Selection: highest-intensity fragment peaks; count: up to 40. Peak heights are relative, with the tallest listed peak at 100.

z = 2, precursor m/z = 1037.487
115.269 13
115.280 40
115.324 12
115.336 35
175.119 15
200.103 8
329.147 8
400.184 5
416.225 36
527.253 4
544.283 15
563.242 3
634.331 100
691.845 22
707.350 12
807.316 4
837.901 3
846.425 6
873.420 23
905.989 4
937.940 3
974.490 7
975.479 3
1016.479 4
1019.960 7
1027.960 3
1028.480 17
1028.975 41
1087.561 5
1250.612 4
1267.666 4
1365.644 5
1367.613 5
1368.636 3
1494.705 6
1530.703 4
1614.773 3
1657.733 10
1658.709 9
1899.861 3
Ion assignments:
- 175.119: y1
- 200.103: b2
- 329.147: b3
- 400.184: b4
- 527.253: y5-17
- 544.283: y5
- 563.242: b5
- 634.331: y10^2
- 691.845: y11^2
- 707.350: y6
- 807.316: b7
- 837.901: y13^2
- 846.425: y7-17
- 873.420: y14^2
- 937.940: y15^2
- 974.490: y8-17
- 1028.480: parent-18^2
- 1028.975: parent-17^2
- 1087.561: y9-17
- 1250.612: y10-17
- 1267.666: y10
- 1365.644: y11-17
- 1367.613: b11
- 1494.705: y12-17
- 1530.703: b12
- 1899.861: b16
What it could be:
  AQEAYEDYLQRYPNSAR | near certain, 99%
PTMs: none; Calculated mass: 2072.9552 Da; Share of listed intensity explained: 65%; Backbone bonds with an ion: 9 of 16; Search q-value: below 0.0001; Source protein: Tetratricopeptide TPR_2 repeat protein (Amuc_0610, B2UPH0); Residues: 231-247; Precursor neutral mass: 2072.959 Da

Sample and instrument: This one is from Akkermansia muciniphila ATCC BAA-835. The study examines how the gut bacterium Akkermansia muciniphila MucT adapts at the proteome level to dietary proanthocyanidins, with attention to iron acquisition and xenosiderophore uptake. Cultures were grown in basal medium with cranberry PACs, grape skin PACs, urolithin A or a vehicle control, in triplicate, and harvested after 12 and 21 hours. Proteolytic enzyme: trypsin. Instrument: Orbitrap Exploris 480, HCD.